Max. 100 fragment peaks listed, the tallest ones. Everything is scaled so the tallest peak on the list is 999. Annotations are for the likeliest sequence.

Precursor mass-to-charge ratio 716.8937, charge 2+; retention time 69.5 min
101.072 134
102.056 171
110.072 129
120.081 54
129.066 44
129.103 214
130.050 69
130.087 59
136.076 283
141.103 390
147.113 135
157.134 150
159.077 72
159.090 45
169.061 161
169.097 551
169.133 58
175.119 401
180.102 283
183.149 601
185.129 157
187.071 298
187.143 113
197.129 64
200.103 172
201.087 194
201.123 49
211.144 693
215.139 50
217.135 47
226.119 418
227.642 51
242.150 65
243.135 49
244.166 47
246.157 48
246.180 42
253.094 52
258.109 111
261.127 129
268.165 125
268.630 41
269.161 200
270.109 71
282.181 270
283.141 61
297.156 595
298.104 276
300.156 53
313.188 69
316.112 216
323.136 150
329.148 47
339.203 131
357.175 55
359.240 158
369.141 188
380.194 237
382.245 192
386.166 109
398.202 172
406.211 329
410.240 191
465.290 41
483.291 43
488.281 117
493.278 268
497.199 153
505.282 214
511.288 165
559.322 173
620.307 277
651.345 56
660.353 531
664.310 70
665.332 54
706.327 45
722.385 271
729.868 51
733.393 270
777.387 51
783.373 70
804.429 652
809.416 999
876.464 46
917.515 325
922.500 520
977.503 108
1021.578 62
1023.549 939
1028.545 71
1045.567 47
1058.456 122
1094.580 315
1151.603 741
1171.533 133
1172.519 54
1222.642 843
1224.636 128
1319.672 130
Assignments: 175.119 y1, 246.157 y2, 359.240 y3, 488.281 y4, 559.322 y5, 722.385 y6, 809.416 y7, 922.500 y8, 1023.549 y9, 1094.580 y10, 1151.603 y11, 1222.642 y12, 660.353 y13^2, 211.144 b2, 282.181 b3, 339.203 b4, 410.240 b5, 511.288 b6, 651.345 y13-18^2, 493.278 b6-18, 183.149 a2, 382.245 a5, 483.291 a6, 101.072 internal AG-28, 129.066 internal AG, 141.103 internal PA-28, 157.134 internal LA-28, 169.097 internal PA, 185.129 internal LA, 187.143 internal TI-28, 197.129 internal TI-18, 200.103 internal AGA, 201.087 internal AE, 201.123 internal IS, 215.139 internal TI, 226.119 internal PAG, 243.135 internal EL, 297.156 internal PAGA, 398.202 internal PAGAT, 102.056 imm(E), 136.076 imm(Y)
Proposed sequence: LPAGATISYAELAR (99%)
Mods: none | Chemical formula: C64H105N17O20 | Error: +0.5 ppm | Organism: Paracoccus denitrificans | Precursor neutral mass: 1431.773 Da | Order taken from the database: none

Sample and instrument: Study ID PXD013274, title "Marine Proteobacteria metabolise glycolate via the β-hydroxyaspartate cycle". Biological source: Paracoccus denitrificans PD1222. The sample: strain: PD1222; material: cells; time: mid-exponential phase; extract: SDS lysate, tryptic peptides (SP3). Digestion of the proteins employed trypsin. Note that the instrument was Q Exactive.